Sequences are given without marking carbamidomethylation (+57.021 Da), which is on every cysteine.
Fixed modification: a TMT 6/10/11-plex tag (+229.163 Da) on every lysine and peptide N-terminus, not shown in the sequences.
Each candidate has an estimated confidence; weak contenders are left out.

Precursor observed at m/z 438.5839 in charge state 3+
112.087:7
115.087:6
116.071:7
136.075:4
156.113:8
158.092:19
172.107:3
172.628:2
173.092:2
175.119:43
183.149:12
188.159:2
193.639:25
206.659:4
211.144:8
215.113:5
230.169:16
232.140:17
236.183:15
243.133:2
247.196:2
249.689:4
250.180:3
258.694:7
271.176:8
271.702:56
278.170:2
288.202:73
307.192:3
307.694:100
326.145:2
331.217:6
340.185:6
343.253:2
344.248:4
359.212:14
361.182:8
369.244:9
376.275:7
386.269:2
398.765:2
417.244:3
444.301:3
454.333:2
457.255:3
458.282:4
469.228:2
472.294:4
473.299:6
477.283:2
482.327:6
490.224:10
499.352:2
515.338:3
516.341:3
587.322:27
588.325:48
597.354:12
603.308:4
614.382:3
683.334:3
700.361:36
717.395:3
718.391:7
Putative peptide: RLDPLEEGR (confidence 99%)
Molecular formula: C53[13C]4H97N16[15N]O18
Theoretical neutral mass: 1312.7302 Da
Mass error: -0.3 ppm
Measured neutral mass: 1312.730 Da
Interpreted peaks: 112.087 = immonium R-NH3, 158.092 = y1-NH3, 175.119 = y1, 183.149 = internal-PL-CO, 193.639 = b1++, 211.144 = internal-PL, 215.113 = y2-NH3, 230.169 = intact tag, 232.140 = y2, 243.133 = internal-LE, 250.180 = b2++, 307.694 = b3++, 340.185 = internal-PLE, 361.182 = y3, 386.269 = b1, 469.228 = internal-PLEE, 477.283 = b6++, 482.327 = b2-NH3, 490.224 = y4, 499.352 = b2, 597.354 = b3-NH3, 603.308 = y5, 614.382 = b3, 683.334 = y6-NH3, 700.361 = y6

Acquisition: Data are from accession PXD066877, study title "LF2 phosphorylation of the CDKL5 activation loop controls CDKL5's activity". Source organism: Chlamydomonas reinhardtii. Experimental condition: method: TMT 6-plex, Q Exactive Plus. Digestion protease: trypsin. Fragmentation was done with HCD.